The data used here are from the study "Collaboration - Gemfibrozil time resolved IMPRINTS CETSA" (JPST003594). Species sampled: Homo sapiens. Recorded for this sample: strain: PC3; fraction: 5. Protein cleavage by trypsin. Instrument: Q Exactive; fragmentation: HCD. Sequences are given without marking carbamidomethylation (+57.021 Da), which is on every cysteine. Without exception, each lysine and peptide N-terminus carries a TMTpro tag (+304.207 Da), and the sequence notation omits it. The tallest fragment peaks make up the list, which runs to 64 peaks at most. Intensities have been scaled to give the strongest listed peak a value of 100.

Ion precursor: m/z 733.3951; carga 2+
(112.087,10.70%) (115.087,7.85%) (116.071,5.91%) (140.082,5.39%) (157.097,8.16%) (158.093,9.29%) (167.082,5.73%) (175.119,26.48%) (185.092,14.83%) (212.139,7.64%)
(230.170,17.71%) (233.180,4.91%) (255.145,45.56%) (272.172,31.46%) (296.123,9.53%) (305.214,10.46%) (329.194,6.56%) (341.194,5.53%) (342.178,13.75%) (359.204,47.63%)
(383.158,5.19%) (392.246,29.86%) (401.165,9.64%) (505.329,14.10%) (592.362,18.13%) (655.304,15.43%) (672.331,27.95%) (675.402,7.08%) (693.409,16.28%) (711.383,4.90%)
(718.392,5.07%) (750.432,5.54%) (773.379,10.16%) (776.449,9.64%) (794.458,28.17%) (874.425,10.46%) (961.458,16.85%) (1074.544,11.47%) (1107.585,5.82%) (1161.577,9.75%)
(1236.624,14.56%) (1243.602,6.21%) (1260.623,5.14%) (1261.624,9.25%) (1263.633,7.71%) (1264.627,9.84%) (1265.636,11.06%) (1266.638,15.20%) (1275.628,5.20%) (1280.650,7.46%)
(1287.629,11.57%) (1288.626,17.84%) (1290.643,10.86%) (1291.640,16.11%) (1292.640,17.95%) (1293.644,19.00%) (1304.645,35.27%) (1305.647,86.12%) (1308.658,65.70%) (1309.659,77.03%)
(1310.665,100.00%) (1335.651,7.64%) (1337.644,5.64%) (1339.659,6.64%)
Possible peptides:
#1 SLSTTPSESPR - 99%
Modified residues: only the fixed ones
Chemical formula: C55[13C]7H105N15[15N]2O23
Mass error: +0.8 ppm
Intensity explained: 38%
Source protein: Gephyrin (GPHN, Q9NQX3)
Position in protein: 262-272
Organism: Homo sapiens
Measured neutral mass: 1464.776 Da
Order taken from the database: P6-E8
Identified fragments:
- imm R-NH3, 112.087
- y_1-NH3+, 158.093
- y_1+, 175.119
- y_2-NH3+, 255.145
- y_2+, 272.172
- cleaved tag, 305.214
- y_3-H2O+, 341.194
- y_3-NH3+, 342.178
- y_3+, 359.204
- b_1+, 392.246
- internal-PSES, 401.165
- b_2+, 505.329
- b_3+, 592.362
- y_6-NH3+, 655.304
- y_6+, 672.331
- b_4-H2O+, 675.402
- b_4+, 693.409
- y_7+, 773.379
- b_5-H2O+, 776.449
- b_5+, 794.458
- y_8+, 874.425
- y_9+, 961.458
- y_10+, 1074.544
- b_8+, 1107.585